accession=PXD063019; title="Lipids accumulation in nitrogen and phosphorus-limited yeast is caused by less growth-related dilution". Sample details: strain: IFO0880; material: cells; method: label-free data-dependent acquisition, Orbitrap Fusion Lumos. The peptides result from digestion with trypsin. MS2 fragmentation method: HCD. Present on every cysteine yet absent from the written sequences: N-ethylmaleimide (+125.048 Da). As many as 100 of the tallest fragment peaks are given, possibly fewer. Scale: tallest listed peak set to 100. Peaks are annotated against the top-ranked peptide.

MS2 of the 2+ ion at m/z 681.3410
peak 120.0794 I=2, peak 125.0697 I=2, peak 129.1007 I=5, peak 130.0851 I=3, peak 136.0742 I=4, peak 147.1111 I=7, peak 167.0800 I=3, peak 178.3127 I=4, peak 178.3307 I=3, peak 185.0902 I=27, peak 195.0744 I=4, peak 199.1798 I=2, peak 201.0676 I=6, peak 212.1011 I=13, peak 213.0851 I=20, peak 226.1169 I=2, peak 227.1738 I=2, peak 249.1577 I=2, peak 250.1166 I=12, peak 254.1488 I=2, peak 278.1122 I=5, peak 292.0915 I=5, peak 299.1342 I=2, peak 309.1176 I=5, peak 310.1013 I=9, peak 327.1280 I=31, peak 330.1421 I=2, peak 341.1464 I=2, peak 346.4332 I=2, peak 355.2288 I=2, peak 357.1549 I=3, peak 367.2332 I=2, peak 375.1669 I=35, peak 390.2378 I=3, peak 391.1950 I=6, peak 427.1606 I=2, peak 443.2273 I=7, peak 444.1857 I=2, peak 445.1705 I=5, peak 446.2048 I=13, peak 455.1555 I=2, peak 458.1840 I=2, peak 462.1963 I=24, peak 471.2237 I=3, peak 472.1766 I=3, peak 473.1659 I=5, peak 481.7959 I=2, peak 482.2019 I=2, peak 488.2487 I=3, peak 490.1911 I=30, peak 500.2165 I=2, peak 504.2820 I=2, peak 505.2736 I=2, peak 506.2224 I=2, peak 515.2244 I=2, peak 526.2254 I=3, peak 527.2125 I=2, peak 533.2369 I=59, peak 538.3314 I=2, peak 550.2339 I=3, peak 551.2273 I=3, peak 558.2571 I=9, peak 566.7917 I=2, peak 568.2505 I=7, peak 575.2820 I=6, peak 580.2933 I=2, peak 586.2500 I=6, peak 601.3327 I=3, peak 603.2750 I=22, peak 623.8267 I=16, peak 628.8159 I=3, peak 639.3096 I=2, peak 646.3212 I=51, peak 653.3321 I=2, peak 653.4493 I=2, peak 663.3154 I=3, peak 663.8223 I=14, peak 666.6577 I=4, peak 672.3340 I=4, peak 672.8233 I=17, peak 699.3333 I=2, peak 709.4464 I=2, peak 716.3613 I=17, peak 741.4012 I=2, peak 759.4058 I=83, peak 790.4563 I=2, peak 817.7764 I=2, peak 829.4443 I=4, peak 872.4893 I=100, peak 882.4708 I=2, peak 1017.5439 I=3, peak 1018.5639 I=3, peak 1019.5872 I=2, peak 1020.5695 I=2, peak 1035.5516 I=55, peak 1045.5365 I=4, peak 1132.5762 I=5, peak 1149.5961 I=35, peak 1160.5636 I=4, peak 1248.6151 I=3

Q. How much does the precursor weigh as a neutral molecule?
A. By the relation M = (m/z − 1.00728) × 2, M is 1360.667 Da.

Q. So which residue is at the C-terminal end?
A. Lysine (K).

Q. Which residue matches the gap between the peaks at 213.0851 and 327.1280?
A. The match is asparagine (N): gap 114.0429, residue mass 114.0429.

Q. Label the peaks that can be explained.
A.
* 872.49 = y7
* 759.41 = y6
* 533.24 = y4
* 1035.55 = y8
* 646.32 = y5
* 375.17 = y2
* 1149.60 = y9
* 327.13 = b3
* 490.19 = b4
* 185.09 = a2
* 462.20 = a4
* 603.28 = b5
* 213.09 = b2
* 672.82 = parent-NH3++
* 716.36 = b6
* 623.83 = y10++
* 212.10 = int. PN
* 446.20 = y3
* 250.12 = int. NY-CO
* 310.10 = b3-NH3
* 147.11 = y1
* 586.25 = b5-NH3
* 575.28 = a5
* 391.20 = int. NYL
* 278.11 = int. NY
* 473.17 = b4-NH3
* 309.12 = b3-H2O
* 1132.58 = y9-NH3
* 129.10 = y1-H2O
* 195.07 = b2-H2O
* 829.44 = b7
* 136.07 = Y immonium
* 672.33 = parent-H2O++
* 488.25 = int. PNYL
* 390.24 = int. YLL
* 130.09 = y1-NH3
* 472.18 = b4-H2O
* 357.15 = y2-H2O
* 601.33 = int. PNYLL
* 1017.54 = y8-H2O
* 699.33 = b6-NH3
* 500.22 = int. ISAC
* 199.18 = int. LL-CO
* 515.22 = y4-H2O
* 504.28 = int. NYLL
* 741.40 = y6-H2O
* 227.17 = int. LL
* 566.79 = y9-NH3++
* 299.13 = a3

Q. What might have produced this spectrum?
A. DPNYLLISACK
Probability correct: 0.99

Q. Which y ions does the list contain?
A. y1, y2, y3, y4, y5, y6, y7, y8, y9 and y10.